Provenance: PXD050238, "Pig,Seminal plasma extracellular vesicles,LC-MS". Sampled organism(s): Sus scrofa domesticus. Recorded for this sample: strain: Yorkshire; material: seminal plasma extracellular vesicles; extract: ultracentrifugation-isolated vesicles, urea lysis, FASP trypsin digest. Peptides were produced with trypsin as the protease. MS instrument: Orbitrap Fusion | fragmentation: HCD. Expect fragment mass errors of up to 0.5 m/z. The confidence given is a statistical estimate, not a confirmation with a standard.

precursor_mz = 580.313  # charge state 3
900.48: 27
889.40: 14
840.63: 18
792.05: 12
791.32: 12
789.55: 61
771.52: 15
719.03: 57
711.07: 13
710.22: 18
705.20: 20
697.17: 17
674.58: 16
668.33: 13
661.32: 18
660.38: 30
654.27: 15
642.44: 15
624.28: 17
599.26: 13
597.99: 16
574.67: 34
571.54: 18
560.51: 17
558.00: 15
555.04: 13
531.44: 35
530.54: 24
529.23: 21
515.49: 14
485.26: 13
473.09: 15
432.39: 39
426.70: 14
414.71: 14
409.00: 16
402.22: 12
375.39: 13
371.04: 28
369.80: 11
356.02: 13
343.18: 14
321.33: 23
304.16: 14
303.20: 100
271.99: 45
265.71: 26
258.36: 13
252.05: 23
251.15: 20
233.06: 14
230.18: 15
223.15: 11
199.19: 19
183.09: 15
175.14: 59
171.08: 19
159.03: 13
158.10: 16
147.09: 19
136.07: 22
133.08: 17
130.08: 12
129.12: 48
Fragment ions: a1+ = 129.12, y1-NH3+ = 158.10, y1+ = 175.14, y2+ = 303.20, b5++ = 321.33, b6++ = 369.80, y3+ = 432.39, b4+ = 485.26, parent-H2O+++ = 574.67, b10++ = 597.99, b12++ = 719.03, y13++ = 792.05, y7+ = 900.48
Top hit: RLSQRPTPEELEQR
Probability: 99%
Calculated mass: 1737.9122 Da
Matched intensity: 33%
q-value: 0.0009
Measured neutral mass: 1737.917 Da